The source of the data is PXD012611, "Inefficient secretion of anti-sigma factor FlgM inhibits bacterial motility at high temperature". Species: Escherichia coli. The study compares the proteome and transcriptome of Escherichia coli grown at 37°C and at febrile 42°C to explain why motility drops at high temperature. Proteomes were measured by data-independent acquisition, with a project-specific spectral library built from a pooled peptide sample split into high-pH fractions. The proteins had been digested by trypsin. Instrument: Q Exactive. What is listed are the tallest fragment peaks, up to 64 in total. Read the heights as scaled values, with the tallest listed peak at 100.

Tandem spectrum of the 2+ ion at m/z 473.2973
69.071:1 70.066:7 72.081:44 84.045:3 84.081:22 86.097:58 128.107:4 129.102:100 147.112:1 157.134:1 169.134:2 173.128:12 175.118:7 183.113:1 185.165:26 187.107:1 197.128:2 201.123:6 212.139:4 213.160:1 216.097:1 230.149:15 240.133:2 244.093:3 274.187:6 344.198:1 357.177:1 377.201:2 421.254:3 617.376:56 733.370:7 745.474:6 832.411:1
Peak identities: 175.118 y1; 274.187 y2; 421.254 y3; 617.376 y5; 745.474 y6; 201.123 b2; 183.113 b2-18; 173.128 a2; 344.198 int. PVF; 70.066 imm(P); 72.081 imm(V); 84.081 imm(K-17)
Interpretation: VTKPVFVR
Confidence: confident
PTMs: none
Chemical formula: C45H76N12O10
Calculated monoisotopic mass: 944.5807 Da
Precursor error: -0.7 ppm
Explained intensity: 42%
Backbone bonds with an ion: 5 of 7
Organism: Escherichia coli
Order not shown by the fragments: V1-T2, P4-V5